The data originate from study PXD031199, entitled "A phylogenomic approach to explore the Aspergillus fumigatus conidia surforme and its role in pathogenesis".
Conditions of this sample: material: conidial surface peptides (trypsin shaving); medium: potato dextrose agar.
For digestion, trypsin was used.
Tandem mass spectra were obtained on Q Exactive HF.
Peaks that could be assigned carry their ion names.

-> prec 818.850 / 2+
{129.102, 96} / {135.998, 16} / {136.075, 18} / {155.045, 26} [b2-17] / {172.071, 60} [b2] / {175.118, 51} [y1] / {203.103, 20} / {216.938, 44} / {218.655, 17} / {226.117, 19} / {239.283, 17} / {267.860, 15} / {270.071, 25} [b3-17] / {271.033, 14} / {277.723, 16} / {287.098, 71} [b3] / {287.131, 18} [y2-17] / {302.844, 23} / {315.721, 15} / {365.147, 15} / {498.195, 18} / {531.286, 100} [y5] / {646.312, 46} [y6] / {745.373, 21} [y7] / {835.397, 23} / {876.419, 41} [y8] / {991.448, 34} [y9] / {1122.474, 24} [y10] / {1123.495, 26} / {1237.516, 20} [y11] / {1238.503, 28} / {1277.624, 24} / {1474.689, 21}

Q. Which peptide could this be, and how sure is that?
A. NGDLDMDMVDAGVER, confident, 99%

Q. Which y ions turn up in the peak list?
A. y1, y5, y6, y7, y8, y9, y10 and y11.

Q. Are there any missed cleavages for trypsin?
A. No, none.

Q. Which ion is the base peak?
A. The identity of the m/z 531.286 peak is y5: the last 5 residues (AGVER), charge 1+.

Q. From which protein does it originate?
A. Branched-chain-amino-acid aminotransferase (IFM46972_03017, A0A8H3NFL2, Aspergillus udagawae), residues 368 to 382 (other genes whose proteins hold it: 4).